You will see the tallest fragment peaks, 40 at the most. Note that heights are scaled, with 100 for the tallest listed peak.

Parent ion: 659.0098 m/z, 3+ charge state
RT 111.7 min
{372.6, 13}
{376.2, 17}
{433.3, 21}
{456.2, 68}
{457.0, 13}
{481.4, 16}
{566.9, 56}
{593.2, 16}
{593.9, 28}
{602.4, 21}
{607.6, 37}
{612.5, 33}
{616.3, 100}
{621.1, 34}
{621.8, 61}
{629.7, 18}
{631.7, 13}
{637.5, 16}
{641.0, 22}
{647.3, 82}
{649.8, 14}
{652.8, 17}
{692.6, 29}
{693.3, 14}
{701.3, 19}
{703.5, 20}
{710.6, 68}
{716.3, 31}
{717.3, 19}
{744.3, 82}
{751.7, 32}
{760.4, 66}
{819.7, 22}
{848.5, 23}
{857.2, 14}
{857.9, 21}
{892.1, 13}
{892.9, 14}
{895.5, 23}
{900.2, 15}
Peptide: (+229.16)-M(+15.99)LNIMLNGVQC(+57.02)PPSR, weak; (+229.16)-MLNIM(+15.99)LNGVQC(+57.02)PPSR, very weak
The fragments leave the site open.
Taxon: Paratrimastix pyriformis
Explained peaks for the first candidate: 456.2: y(4), 744.3: y(6), 629.7: y(11)++, 848.5: b(5), 566.9: b(8)++, 760.4: b(11)++, 892.1: b(14)-H2O++, 616.3: y(5) or b(9)++

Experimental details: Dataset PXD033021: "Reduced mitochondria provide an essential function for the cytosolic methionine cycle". Sampled organism(s): Paratrimastix pyriformis. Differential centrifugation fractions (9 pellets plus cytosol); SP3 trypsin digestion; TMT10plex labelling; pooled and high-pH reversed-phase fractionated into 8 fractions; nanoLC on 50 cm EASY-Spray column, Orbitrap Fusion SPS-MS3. Protease used: trypsin. Data were collected with CID fragmentation on Orbitrap Fusion. The fragment scans are low resolution (about ±0.5 m/z).